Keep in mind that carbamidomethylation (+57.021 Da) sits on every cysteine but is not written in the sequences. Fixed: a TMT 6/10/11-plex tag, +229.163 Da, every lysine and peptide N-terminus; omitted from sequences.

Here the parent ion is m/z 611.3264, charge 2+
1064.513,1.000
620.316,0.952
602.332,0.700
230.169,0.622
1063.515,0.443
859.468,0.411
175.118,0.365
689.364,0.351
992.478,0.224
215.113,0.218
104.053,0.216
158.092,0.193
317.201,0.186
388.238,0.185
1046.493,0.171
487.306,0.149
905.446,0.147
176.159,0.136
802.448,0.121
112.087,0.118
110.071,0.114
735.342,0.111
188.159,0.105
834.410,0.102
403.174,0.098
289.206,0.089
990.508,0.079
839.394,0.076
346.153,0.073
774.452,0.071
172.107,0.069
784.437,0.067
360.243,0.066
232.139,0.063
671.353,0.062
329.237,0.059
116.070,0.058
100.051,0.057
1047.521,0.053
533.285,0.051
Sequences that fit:
#1 SAVDSLGMGR [confident, 99%]
Mods: only the fixed ones
Calculated mass: 1220.6386 Da
Error: -0.3 ppm
Intensity explained: 70%
Bonds covered: 9 of 9
Residues the ladder does not order: none
Ions assigned: y(6) at 620.32, b(4) at 602.33, tag ion at 230.17, b(7) at 859.47, y(1) at 175.12, b(5) at 689.36, y(2)-NH3 at 215.11, imm M at 104.05, y(1)-NH3 at 158.09, b(1) at 317.20, b(2) at 388.24, b(3) at 487.31, y(9) at 905.45, b(6) at 802.45, imm R-NH3 at 112.09, y(7) at 735.34, y(8) at 834.41, y(4)-NH3 at 403.17, a(1) at 289.21, b(8) at 990.51, y(3)-NH3 at 346.15, a(6) at 774.45, b(6)-H2O at 784.44, a(2) at 360.24, y(2) at 232.14, b(5)-H2O at 671.35, b(9) at 1047.52, y(5) at 533.29

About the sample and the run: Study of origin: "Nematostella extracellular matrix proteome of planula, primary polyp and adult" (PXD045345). organism=Nematostella vectensis. Sample conditions: material: decellularized mesoglea (extracellular matrix). Protease used: trypsin. The spectra were recorded on Q Exactive.